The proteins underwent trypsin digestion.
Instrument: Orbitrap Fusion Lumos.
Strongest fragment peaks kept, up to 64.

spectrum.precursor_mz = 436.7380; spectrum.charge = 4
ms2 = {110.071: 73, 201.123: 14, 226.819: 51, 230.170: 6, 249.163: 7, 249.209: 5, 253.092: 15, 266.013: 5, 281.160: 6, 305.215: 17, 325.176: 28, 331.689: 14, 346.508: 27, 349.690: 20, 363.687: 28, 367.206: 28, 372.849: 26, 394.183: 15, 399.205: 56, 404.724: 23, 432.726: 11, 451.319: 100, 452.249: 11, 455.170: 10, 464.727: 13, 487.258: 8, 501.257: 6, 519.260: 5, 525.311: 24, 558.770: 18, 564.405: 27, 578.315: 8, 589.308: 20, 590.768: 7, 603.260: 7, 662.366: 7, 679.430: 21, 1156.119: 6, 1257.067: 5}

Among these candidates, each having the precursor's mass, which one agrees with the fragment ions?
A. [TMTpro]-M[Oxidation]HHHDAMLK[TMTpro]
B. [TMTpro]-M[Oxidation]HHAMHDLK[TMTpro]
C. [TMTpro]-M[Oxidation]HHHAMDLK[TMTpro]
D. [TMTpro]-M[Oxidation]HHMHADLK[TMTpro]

Choose B, [TMTpro]-M[Oxidation]HHAMHDLK[TMTpro]. The b and y ions that match come to 8 for A, 11 for B, 9 for C and 9 for D.

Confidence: 0.99
Matched peaks: 451.32: y1; 110.07: imm H; 399.21: b4^2; 363.69: b3^2; 564.41: y2; 525.31: b2-CH4SO; 679.43: y3; 589.31: b2; 305.22: whole tag; 253.09: internal HD; 394.18: b7^3; 464.73: b5^2; 452.25: b1; 455.17: internal AMHD; 578.32: y7^2; 662.37: b3-CH4SO; 590.77: b7^2